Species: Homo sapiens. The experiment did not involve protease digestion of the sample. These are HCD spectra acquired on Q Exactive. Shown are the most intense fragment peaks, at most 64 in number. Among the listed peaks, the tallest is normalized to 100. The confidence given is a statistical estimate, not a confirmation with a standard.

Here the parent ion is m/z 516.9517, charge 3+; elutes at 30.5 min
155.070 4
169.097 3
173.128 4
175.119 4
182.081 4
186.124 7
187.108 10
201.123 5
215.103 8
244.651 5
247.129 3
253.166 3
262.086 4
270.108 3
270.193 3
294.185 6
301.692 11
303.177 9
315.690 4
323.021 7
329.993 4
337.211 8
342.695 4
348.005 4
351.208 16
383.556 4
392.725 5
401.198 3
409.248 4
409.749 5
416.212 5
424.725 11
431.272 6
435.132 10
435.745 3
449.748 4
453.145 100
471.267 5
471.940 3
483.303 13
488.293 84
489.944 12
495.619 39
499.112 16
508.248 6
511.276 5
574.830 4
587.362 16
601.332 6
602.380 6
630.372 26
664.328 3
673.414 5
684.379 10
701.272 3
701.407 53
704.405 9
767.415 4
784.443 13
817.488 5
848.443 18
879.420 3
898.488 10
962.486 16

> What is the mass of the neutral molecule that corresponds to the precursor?
The m/z less the proton mass (1.00728), all multiplied by 3, is 1547.833 Da.

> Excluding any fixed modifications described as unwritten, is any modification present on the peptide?
Modified: yes (oxidation on M7).

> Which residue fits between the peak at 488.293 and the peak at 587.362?
The two peaks differ by 99.069; this matches valine (V), residue mass 99.068.

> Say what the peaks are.
y3 +ARG (303.18), y4 +K (431.27), y5 +G (488.29), y5^2 (244.65), y6 +V (587.36), y6^2 (294.19), b2 +LR (270.19), b4 +VN (483.30), b5 +F (630.37), b5^2 (315.69), b6 +A (701.41), b6^2 (351.21), b7 +M(ox) (848.44), b7^2 (424.73), b8 +N (962.49), y5-NH3 (471.27), y8-CH4SO (784.44), b2-NH3 (253.17), b6-NH3 (684.38), b6-NH3^2 (342.70), b7-NH3^2 (416.21), b8-CH4SO (898.49), a5 (602.38), a6 (673.41), precursor-CH4SO^3 (495.62), precursor-NH3^3 (511.28), internal GK (186.12), internal M(ox)N (262.09)

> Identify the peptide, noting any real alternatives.
LRVNFAM(ox)NVGKARG
Probability correct: 99%
Competing matches: none in contention

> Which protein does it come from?
Pyruvate kinase PKM (PKM, P14618), residues 488 to 501.